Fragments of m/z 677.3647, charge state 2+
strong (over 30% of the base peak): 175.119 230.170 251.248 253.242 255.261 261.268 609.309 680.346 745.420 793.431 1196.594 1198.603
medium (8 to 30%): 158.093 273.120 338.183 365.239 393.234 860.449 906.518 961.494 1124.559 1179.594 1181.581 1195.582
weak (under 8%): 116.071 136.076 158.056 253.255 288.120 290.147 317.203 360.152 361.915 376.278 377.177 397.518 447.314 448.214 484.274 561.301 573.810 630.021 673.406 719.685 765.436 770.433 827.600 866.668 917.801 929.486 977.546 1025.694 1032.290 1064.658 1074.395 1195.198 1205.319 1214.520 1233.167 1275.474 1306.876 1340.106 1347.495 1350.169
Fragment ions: 175.119 = y1 +R | 290.147 = y2 +D | 377.177 = y3 +S | 448.214 = y4 +A | 561.301 = y5 +I | 745.420 = y7 +AI | 860.449 = y8 +D | 961.494 = y9 +T | 393.234 = b1 +[+229.1629]-Y | 609.309 = b3 +TD | 680.346 = b4 +A | 793.431 = b5 +I | 906.518 = b6 +I | 977.546 = b7 +A | 158.093 = y1-NH3 | 273.120 = y2-NH3 | 360.152 = y3-NH3 | 365.239 = a1 | 765.436 = a5 | 288.120 = internal TDA | 136.076 = Imm-Y | 230.170 = tag ion
Suggested sequence: [+229.1629]-YTDAIIASDR [almost certain, 99%]
Mods: a TMT 6/10/11-plex tag on the N-terminus
Monoisotopic mass: 1352.7139 Da
Precursor mass error: +0.7 ppm
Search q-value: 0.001
Protein: Uncharacterized protein (MGAL_10B005399, A0A8B6FD06)
Protein positions: 491-500
Species: Mytilus galloprovincialis
Measured neutral mass: 1352.715 Da
Stretches of unproven order: none

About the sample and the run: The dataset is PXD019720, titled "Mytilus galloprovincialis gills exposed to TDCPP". Source species: Mytilus galloprovincialis. The sample: run type: fraction series; material: gills; mixed conditions: control, solvent control (acetone) and TDCPP 10 µg/L at 7 and 28 days; extract: high pH reversed-phase peptide fraction; fraction: fraction 2. The protein sample was treated with trypsin for digestion. MS instrument: LTQ Orbitrap Elite.